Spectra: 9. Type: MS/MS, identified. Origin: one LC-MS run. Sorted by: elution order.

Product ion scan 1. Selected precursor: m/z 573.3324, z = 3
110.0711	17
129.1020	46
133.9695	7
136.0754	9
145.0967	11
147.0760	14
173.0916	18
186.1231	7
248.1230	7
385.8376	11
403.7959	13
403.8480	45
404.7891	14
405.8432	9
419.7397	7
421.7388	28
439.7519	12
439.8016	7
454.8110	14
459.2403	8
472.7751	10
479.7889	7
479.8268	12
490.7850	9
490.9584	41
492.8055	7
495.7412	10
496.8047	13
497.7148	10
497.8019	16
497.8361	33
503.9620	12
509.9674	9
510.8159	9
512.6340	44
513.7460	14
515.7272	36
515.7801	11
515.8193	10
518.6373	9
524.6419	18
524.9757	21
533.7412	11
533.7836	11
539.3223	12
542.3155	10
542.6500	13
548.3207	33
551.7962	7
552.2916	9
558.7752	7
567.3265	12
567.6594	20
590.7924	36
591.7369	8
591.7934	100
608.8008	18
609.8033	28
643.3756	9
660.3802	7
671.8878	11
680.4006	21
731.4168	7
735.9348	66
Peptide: VGRALYAQARAKGKTAG
Confidence in the match: 0.90
Runners-up: none in contention
PTMs: none | Molecular formula: C74H128N26O21 | Organism: Homo sapiens | Measured neutral mass: 1716.975 Da
Peak annotations:
- y2, 147.0760
- y3, 248.1230
- b6, 660.3802
- b7, 731.4168
- b12++, 643.3756
- b13++, 671.8878
- b14++, 735.9348
- a2, 129.1020
- parent-H2O+++, 567.3265
- parent-NH3+++, 567.6594
- immonium Y, 136.0754

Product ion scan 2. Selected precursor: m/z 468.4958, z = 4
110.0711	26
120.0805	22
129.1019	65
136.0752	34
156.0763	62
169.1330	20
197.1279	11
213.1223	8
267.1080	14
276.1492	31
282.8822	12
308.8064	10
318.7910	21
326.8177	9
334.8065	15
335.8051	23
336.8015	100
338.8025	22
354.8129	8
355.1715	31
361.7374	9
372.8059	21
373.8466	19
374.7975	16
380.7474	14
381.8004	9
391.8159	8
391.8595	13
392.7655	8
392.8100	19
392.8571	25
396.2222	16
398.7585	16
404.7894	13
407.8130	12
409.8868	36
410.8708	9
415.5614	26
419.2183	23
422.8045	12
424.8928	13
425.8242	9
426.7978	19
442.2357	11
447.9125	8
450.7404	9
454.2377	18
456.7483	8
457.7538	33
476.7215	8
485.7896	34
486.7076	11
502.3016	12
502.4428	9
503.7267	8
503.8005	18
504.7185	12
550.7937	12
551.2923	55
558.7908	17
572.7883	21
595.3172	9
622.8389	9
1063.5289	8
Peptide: KEQTFREKAAMPVAQH
Confidence in the match: 0.90
Runners-up: none in contention
PTMs: none | Molecular formula: C81H131N25O24S | Organism: Homo sapiens | Measured neutral mass: 1869.954 Da
Peak annotations:
- y1, 156.0763
- y3, 355.1715
- y4, 454.2377
- y5, 551.2923
- y5++, 276.1492
- b10++, 595.3172
- y2-NH3, 267.1080
- y10-H2O, 1063.5289
- b9-H2O++, 550.7937
- int. PVAQ, 396.2222
- immonium H, 110.0711
- immonium F, 120.0805

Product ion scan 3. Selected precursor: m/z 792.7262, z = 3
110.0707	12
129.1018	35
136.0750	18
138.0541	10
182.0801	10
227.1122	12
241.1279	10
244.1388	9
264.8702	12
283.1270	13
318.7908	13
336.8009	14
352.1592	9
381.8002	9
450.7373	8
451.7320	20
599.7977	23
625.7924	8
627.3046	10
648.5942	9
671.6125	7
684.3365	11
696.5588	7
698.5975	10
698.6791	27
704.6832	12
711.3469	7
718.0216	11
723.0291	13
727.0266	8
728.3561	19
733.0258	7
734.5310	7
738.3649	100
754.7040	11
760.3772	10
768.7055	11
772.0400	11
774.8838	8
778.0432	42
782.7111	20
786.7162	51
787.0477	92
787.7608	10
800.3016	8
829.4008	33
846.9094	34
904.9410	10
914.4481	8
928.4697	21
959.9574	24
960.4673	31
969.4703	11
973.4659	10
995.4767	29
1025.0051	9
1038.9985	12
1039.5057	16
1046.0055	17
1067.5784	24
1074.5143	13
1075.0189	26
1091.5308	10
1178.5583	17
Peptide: GGPGTASRPSSSRSYVTTSTRTY
Confidence in the match: 0.99
Runners-up: none in contention
PTMs: none | Molecular formula: C98H158N32O37 | Organism: Homo sapiens | Measured neutral mass: 2375.157 Da
Peak annotations:
- y1, 182.0801
- y2, 283.1270
- y5, 627.3046
- y6, 728.3561
- y7, 829.4008
- y8, 928.4697
- y9, 1091.5308
- y10, 1178.5583
- y12++, 711.3469
- y15++, 846.9094
- y21+++, 754.7040
- b8, 684.3365
- b13++, 599.7977
- b20++, 969.4703
- y9-NH3, 1074.5143
- y17-NH3++, 959.9574
- y18-NH3++, 995.4767
- y19-NH3++, 1046.0055
- b5-H2O, 352.1592
- b20-H2O++, 960.4673
- b21-NH3++, 1038.9985
- parent-H2O+++, 786.7162
- parent-NH3+++, 787.0477
- int. SR, 244.1388
- immonium Y, 136.0750
- b21-NH3++ iso1, 1039.5057

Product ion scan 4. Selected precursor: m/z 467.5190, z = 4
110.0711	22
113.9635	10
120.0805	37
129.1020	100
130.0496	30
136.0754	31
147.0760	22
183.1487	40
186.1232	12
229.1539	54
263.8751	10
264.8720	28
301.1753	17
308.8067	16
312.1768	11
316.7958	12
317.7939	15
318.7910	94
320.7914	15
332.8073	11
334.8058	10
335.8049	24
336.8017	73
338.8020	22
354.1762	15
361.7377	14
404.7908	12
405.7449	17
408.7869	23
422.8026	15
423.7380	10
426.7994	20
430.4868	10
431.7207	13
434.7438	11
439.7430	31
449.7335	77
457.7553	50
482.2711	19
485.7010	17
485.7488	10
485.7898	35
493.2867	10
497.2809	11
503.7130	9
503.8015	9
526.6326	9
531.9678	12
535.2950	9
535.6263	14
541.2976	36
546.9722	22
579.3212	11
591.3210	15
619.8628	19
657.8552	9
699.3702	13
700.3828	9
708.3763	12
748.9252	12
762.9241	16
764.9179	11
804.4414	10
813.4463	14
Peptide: [-17.0265]-QGKGKFAIRPDKKSNPI
Confidence in the match: 0.99
Runners-up: none in contention
PTMs: cyclisation to pyroglutamate on the N-terminus | Molecular formula: C84H139N25O23 | Organism: Homo sapiens | Measured neutral mass: 1866.047 Da
Peak annotations:
- y2, 229.1539
- y11++, 619.8628
- b4, 354.1762
- b5, 482.2711
- b7, 700.3828
- b11++, 591.3210
- b14++, 762.9241
- b15+++, 546.9722
- b16+++, 579.3212
- y5-NH3, 541.2976
- y13-NH3++, 748.9252
- immonium F, 120.0805

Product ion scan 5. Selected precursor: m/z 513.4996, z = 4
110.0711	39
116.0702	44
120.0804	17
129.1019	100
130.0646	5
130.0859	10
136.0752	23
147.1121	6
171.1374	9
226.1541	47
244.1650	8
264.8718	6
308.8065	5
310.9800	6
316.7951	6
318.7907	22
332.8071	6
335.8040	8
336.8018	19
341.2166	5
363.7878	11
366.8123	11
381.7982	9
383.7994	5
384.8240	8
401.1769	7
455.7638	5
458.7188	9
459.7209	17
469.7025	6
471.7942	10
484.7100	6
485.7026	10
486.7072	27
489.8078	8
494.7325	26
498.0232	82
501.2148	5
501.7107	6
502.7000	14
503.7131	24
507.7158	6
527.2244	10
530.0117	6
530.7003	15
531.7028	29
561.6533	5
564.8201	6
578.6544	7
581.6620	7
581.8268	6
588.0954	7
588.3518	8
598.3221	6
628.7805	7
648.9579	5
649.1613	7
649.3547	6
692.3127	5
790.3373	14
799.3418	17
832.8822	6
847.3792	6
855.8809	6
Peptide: EEQRYTCHVQHEGLPKP
Confidence in the match: 0.90
Runners-up: none in contention
PTMs: none | Molecular formula: C88H135N27O28S | Measured neutral mass: 2049.969 Da
Peak annotations:
- y1, 116.0702
- y2, 244.1650
- y3, 341.2166
- b13++, 799.3418
- b14++, 855.8809
- y2-H2O, 226.1541
- b6-NH3, 790.3373
- b10-H2O++, 628.7805
- immonium H, 110.0711
- immonium Y, 136.0752

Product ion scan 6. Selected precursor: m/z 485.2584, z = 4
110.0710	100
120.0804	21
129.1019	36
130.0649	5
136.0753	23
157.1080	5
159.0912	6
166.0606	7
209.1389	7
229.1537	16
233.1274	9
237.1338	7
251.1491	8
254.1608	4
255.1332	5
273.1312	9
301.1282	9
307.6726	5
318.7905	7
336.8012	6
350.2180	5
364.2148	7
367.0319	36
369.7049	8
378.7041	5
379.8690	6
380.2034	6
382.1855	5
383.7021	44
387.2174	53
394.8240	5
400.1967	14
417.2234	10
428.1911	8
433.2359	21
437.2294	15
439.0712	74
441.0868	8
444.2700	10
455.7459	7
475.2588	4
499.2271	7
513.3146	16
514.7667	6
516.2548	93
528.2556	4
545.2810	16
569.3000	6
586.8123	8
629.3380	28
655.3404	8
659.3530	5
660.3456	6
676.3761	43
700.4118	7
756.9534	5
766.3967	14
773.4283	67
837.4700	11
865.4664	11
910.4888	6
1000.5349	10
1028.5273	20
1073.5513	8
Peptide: RPFDIHVYHPYRQPI
Confidence in the match: 0.99
Runners-up: none in contention
PTMs: none | Molecular formula: C92H132N26O21 | Organism: Homo sapiens | Measured neutral mass: 1937.004 Da
Peak annotations:
- y2, 229.1537
- y4, 513.3146
- y5, 676.3761
- y6, 773.4283
- y6++, 387.2174
- y7, 910.4888
- y7++, 455.7459
- y8, 1073.5513
- y9++, 586.8123
- y10++, 655.3404
- y10+++, 437.2294
- b2, 254.1608
- b4, 516.2548
- b5, 629.3380
- b6, 766.3967
- b6++, 383.7021
- b7, 865.4664
- b7++, 433.2359
- b8, 1028.5273
- b8++, 514.7667
- y5-NH3, 659.3530
- y6-NH3++, 378.7041
- b2-NH3, 237.1338
- b4-NH3, 499.2271
- a7, 837.4700
- a8, 1000.5349
- int. IH, 251.1491
- int. YH-CO, 273.1312
- int. YH, 301.1282
- int. IHV, 350.2180
- int. HVY, 400.1967
- int. PYR, 417.2234
- int. PYRQ, 545.2810
- immonium H, 110.0710
- immonium F, 120.0804
- immonium Y, 136.0753

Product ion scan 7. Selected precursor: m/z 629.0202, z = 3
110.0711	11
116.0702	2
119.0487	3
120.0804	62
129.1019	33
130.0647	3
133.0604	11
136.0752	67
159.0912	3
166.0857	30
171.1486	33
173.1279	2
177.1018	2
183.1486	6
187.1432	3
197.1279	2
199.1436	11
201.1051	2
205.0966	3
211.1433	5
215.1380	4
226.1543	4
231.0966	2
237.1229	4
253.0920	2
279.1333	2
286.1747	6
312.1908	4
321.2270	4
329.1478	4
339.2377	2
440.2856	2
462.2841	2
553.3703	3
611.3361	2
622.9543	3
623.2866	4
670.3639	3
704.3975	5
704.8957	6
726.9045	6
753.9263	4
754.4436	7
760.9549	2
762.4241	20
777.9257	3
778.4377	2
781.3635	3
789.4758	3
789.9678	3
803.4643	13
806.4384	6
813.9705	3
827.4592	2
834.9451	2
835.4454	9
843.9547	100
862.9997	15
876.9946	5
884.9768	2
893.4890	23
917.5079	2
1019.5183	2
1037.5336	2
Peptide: VVYALKRQGRTLYGFGG
Confidence in the match: 0.90
Runners-up: none in contention
PTMs: none | Molecular formula: C87H137N25O22 | Organism: Homo sapiens | Measured neutral mass: 1884.039 Da
Peak annotations:
- y2, 133.0604
- y12++, 670.3639
- y13++, 726.9045
- y14++, 762.4241
- y15++, 843.9547
- y16++, 893.4890
- b2, 199.1436
- b14++, 803.4643
- b15++, 876.9946
- y15-H2O++, 834.9451
- y15-NH3++, 835.4454
- y16-NH3++, 884.9768
- a2, 171.1486
- int. GF-CO, 177.1018
- int. TL-CO, 187.1432
- int. TL-H2O, 197.1279
- int. GF, 205.0966
- int. TL, 215.1380
- immonium F, 120.0804
- immonium Y, 136.0752

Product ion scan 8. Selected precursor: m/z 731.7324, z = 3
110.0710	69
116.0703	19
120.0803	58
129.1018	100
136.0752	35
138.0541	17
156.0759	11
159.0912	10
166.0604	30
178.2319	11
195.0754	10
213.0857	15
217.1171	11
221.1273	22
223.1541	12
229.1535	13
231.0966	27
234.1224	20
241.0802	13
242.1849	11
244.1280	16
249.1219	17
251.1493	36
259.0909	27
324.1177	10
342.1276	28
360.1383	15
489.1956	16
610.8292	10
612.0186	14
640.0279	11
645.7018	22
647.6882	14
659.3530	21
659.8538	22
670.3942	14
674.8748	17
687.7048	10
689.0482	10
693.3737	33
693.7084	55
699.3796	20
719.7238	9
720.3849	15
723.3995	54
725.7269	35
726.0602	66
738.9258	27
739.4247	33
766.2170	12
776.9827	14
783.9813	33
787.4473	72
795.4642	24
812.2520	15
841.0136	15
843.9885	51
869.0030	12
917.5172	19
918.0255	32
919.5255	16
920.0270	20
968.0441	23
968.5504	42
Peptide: EETFLKKYLYEIARRHP
Confidence in the match: 0.90
Runners-up: none in contention
PTMs: none | Molecular formula: C102H157N27O27 | Organism: Homo sapiens | Measured neutral mass: 2192.175 Da
Peak annotations:
- y1, 116.0703
- y10++, 659.3530
- y11++, 723.3995
- y12++, 787.4473
- y13++, 843.9885
- y14++, 917.5172
- y14+++, 612.0186
- y15++, 968.0441
- y15+++, 645.7018
- b2, 259.0909
- b3, 360.1383
- b2-H2O, 241.0802
- b3-H2O, 342.1276
- b4-H2O, 489.1956
- a2, 231.0966
- parent-H2O+++, 725.7269
- int. TF-CO, 221.1273
- int. LK, 242.1849
- int. TF, 249.1219
- immonium H, 110.0710
- immonium F, 120.0803
- immonium Y, 136.0752
- y10++ iso1, 659.8538
- parent-H2O+++ iso1, 726.0602
- y14++ iso1, 918.0255
- y15++ iso1, 968.5504

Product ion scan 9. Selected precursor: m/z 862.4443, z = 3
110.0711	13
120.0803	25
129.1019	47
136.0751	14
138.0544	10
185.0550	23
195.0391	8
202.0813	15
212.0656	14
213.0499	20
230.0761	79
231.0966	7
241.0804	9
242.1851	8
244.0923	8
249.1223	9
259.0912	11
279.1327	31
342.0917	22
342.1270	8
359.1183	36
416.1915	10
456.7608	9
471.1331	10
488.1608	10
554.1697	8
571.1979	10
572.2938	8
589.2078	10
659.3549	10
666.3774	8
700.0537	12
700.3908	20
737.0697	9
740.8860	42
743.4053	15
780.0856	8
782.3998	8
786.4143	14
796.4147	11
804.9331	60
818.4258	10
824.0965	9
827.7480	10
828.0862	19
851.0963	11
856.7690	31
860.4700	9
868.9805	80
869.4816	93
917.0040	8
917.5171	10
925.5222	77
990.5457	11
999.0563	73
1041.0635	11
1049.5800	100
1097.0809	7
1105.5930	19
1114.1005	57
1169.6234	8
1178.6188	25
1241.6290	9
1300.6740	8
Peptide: DNEETFLKKYLYEIARRHPY
Confidence in the match: 0.99
Runners-up: none in contention
PTMs: none | Molecular formula: C119H177N31O34 | Organism: Homo sapiens | Measured neutral mass: 2584.311 Da
Peak annotations:
- y2, 279.1327
- y3, 416.1915
- y4, 572.2938
- y7++, 456.7608
- y10++, 659.3549
- y11++, 740.8860
- y12++, 804.9331
- y13++, 868.9805
- y14++, 925.5222
- y15++, 999.0563
- y16++, 1049.5800
- y17++, 1114.1005
- y18++, 1178.6188
- y19+++, 824.0965
- b2, 230.0761
- b3, 359.1183
- b4, 488.1608
- b5, 589.2078
- y6-NH3, 782.3998
- y10-NH3, 1300.6740
- y12-NH3++, 796.4147
- y13-NH3++, 860.4700
- y14-NH3++, 917.0040
- y15-NH3++, 990.5457
- y16-NH3++, 1041.0635
- y17-NH3++, 1105.5930
- y18-H2O++, 1169.6234
- b2-H2O, 212.0656
- b2-NH3, 213.0499
- b3-NH3, 342.0917
- b4-NH3, 471.1331
- b5-H2O, 571.1979
- a2, 202.0813
- parent-NH3+++, 856.7690
- int. ET, 231.0966
- int. EE-H2O, 241.0804
- int. LK, 242.1851
- int. NE, 244.0923
- int. TF, 249.1223
- int. EE, 259.0912
- immonium H, 110.0711
- immonium F, 120.0803
- immonium Y, 136.0751
- y13++ iso1, 869.4816

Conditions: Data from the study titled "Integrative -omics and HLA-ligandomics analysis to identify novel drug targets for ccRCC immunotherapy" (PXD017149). This one is from Homo sapiens. HLA ligandomics of clear cell renal cell carcinoma tumors, paired non-tumor kidney tissue and benign tissues was used to find tumor-exclusive HLA-presented peptides. These were intersected with ccRCC-enriched pathway genes from transcriptomics to propose immunotherapy targets. Experimental condition: material: tumor tissue; clinical group: clear cell renal cell carcinoma; extract: HLA class II peptides (Tü39 and L243 immunoprecipitation). The workflow contained no protease digestion step. Spectra from LTQ Orbitrap, fragmentation method HCD.